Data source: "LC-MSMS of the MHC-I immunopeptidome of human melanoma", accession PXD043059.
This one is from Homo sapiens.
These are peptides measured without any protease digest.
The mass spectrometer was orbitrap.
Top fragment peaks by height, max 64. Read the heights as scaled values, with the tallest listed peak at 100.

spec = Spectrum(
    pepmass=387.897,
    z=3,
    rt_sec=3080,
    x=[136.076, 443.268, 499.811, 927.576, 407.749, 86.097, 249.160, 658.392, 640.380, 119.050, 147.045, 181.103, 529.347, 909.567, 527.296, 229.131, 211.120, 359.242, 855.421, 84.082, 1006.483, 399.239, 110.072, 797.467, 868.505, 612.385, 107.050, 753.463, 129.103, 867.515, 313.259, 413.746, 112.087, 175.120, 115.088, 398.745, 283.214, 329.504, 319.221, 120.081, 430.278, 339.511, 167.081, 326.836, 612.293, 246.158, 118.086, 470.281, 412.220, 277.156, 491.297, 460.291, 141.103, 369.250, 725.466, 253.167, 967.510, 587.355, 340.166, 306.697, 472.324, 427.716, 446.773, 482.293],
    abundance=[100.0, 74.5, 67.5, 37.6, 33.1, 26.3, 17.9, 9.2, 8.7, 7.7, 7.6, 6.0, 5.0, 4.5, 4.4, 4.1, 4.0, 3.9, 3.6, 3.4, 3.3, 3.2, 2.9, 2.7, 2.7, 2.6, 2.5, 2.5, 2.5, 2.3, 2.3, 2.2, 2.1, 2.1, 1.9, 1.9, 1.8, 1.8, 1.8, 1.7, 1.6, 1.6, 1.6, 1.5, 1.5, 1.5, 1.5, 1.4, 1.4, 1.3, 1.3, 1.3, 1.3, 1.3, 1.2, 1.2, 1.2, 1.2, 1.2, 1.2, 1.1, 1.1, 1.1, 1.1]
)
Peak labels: {"246.158": "y2 +RA", "359.242": "y3 +I", "472.324": "y4 +L", "529.347": "y5 +G", "658.392": "y6 +E", "407.749": "y7++ +R", "443.268": "y8++ +A", "499.811": "y9++ +L", "277.156": "b2 +YL", "229.131": "y2-NH3", "640.380": "y6-H2O", "797.467": "y7-NH3", "398.745": "y7-H2O++", "399.239": "y7-NH3++", "867.515": "y8-H2O", "868.505": "y8-NH3", "491.297": "y9-NH3++", "249.160": "a2", "86.097": "immonium L/I", "112.087": "immonium R-NH3", "136.076": "immonium Y"}
Ranked matches:
- YLAREGLIRA [very strong]
Explained intensity: 73%; Backbone bonds with an ion: 8 of 9; Protein's organism: Homo sapiens; Stretches of unproven order: R9-A10